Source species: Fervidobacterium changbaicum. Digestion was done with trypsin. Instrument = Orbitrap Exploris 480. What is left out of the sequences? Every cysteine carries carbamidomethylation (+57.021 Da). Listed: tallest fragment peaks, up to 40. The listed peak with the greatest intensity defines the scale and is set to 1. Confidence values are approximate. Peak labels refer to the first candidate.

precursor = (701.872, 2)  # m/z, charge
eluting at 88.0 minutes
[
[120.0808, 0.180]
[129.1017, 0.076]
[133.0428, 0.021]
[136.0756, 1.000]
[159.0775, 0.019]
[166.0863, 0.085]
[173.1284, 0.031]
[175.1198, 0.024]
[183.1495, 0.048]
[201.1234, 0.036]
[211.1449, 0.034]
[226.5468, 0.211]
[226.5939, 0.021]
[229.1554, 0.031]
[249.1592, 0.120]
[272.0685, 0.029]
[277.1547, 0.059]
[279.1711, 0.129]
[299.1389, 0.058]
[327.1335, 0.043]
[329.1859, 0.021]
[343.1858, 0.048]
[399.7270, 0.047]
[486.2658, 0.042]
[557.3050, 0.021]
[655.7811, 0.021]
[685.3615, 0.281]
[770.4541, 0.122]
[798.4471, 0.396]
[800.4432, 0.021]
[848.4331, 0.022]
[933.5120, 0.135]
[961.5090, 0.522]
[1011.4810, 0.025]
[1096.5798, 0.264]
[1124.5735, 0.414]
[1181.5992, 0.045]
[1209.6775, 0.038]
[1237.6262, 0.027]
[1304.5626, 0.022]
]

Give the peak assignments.
166.09: y1 +F
279.17: y2 +I
486.27: b4
557.31: b5 +A
685.36: b6 +Q
343.19: b6(2+)
798.45: b7 +I
399.73: b7(2+)
961.51: b8 +Y
1124.57: b9 +Y
770.45: a7
933.51: a8
1096.58: a9
249.16: int(IY-CO)
277.15: int(IY)
299.14: int(YY-CO)
327.13: int(YY)
120.08: F immonium
136.08: Y immonium

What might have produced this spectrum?
IRTDAQIYYIF
Estimated confidence: secure
Runners-up: -

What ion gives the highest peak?
Ion Y immonium is the peak at m/z 136.0756: the immonium ion of tyrosine.